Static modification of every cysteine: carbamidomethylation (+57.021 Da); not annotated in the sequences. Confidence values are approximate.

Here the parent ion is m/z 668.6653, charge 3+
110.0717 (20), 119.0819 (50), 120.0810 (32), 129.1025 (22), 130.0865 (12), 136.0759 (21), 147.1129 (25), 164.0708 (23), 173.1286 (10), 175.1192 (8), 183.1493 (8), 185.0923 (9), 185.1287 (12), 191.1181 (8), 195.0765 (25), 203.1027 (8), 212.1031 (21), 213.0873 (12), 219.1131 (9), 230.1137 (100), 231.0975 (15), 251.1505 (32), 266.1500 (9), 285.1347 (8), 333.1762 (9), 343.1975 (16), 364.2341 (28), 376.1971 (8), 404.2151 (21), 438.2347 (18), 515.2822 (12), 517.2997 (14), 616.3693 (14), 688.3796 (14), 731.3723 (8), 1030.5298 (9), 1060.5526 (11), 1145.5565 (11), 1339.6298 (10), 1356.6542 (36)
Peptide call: TQIAFSPNN(deam)NEVHIYQK
Confidence: 90%
Modified residues: deamidation on N9; Elemental formula: C89H134N24O29; Mass error: -0.4 ppm; Neutral mass: 2002.974 Da; Stretches of unproven order: T1-Q2, A4-S6, P7-N8, N10-V12, H13-I14, Y15-Q16
Marked peaks:
| m/z | ion |
|---|---|
| 230.1137 | b2 |
| 1356.6542 | y11 |
| 251.1505 | int. HI |
| 120.0810 | imm. F |
| 147.1129 | y1 |
| 129.1025 | y1-H2O |
| 136.0759 | imm. Y |
| 212.1031 | b2-H2O |
| 110.0717 | imm. H |
| 438.2347 | y3 |
| 343.1975 | b3 |
| 688.3796 | y5 |
| 130.0865 | y1-NH3 |
| 185.1287 | int. IA |
| 213.0873 | b2-NH3 |
| 1145.5565 | y9 |
| 1339.6298 | y11-NH3 |
| 219.1131 | int. AF |
| 1030.5298 | y8 |
| 185.0923 | int. SP |
| 191.1181 | int. AF-CO |

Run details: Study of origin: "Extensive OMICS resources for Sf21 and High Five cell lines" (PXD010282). Species listed for the study: Spodoptera frugiperda and Trichoplusia ni. The sample: strain: Sf21; material: cells; extract: tryptic peptides, high pH reversed-phase prefractionated; method: MaxQuant Andromeda peak list, HCD FTMS. Digestion enzyme: trypsin. Multiply charged fragments may be listed at their singly charged m/z, since the data were charge-deconvoluted.